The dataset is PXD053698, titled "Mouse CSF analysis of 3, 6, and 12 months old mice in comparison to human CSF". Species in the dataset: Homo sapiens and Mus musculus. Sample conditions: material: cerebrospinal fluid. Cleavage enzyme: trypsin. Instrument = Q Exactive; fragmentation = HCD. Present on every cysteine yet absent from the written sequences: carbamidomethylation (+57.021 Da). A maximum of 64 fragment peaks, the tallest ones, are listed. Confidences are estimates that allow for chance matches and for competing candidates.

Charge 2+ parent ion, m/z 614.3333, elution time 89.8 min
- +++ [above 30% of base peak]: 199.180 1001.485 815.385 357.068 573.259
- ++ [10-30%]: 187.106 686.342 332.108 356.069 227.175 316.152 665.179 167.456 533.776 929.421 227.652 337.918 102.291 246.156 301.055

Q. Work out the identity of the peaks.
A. y2 (246.16), y5 (573.26), y6 (686.34), y7 (815.39), y9 (1001.49), b2 (227.18), a2 (199.18), int SV (187.11)

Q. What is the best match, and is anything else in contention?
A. IISVELPDDAR
Conf.: confident, 99%

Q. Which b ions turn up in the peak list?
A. b2.

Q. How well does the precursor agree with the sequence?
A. m/z calculated: 614.3326. Resulting error: +1.1 ppm.

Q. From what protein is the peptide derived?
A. Reelin (Reln, Q60841, Mus musculus), residues 824 to 834.